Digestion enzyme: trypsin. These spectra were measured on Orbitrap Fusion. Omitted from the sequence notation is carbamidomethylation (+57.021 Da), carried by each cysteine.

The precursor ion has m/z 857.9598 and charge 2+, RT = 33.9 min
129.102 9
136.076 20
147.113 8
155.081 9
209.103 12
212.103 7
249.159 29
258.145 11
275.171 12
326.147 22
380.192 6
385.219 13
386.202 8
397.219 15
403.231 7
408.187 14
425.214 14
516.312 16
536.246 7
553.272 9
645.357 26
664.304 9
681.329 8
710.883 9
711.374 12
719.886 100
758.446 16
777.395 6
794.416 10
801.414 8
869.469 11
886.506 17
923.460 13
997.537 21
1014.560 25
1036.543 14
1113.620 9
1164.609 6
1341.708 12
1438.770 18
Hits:
- LYPGGNVQQIELQQK (very high)
Elemental formula: C76H123N21O24; Share of listed intensity explained: 80%; Cleavages seen: 12 of 14; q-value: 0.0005; Order not fixed by the main ion series: G4-N6
Annotation: 719.886 y13(2+); 249.159 a2; 645.357 y5; 1014.560 y8; 326.147 internal PGGN; 997.537 y8-17; 136.076 imm. Y; 1438.770 y13; 886.506 y7; 758.446 y6; 516.312 y4; 425.214 internal PGGNV; 385.219 y3-18; 275.171 y2; 711.374 y13-17(2+); 1341.708 y12; 258.145 y2-17; 869.469 y7-17; 553.272 internal PGGNVQ; 1113.620 y9; 129.102 y1-18; 155.081 internal PG; 710.883 y13-18(2+); 801.414 y14(2+); 147.113 y1; 386.202 y3-17; 403.231 y3; 212.103 internal PGG